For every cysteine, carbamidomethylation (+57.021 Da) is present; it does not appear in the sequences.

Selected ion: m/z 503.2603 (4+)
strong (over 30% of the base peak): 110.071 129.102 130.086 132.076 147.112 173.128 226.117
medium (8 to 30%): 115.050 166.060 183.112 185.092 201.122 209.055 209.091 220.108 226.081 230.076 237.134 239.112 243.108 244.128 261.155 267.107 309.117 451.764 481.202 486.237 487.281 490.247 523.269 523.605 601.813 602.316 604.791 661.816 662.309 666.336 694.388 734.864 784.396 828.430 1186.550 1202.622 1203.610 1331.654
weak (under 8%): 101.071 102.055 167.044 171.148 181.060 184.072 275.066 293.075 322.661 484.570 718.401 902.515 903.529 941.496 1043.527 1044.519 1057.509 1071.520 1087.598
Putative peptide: NQTVVHEDNAAIRGMINK 0.99
Precursor error: +0.4 ppm
Bond coverage: 11 of 17
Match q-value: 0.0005
Observed mass: 2009.012 Da
Residues the ladder does not order: N1-Q2, T3-V4, A11-I12, R13-I16
Matched peaks:
101.071: immonium Q
102.055: immonium E
110.071: immonium H
129.102: y1-H2O
130.086: y1-NH3
147.112: y1
173.128: internal TV-CO
183.112: internal TV-H2O
201.122: internal TV
226.081: b2-NH3
230.076: internal DN
237.134: internal VH
239.112: internal HE-CO
243.108: b2
244.128: y2-NH3
261.155: y2
267.107: internal HE
451.764: y8²⁺
481.202: internal VHED
487.281: y9²⁺
490.247: y13³⁺
523.269: y14³⁺
523.605: y14³⁺ isotope
601.813: y11²⁺
602.316: y11²⁺ isotope
666.336: y12²⁺
718.401: y6
734.864: y13²⁺
784.396: y14²⁺
902.515: y8
1087.598: y10
1202.622: y11
1331.654: y12

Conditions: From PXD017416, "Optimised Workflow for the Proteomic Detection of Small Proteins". Taxon: Bacillus subtilis subsp. subtilis str. 168. Conditions of this sample: strain: 168 trp+; material: cells (intracellular proteins); extract: Lys-C digest; method: Q Exactive, HCD. These are HCD spectra.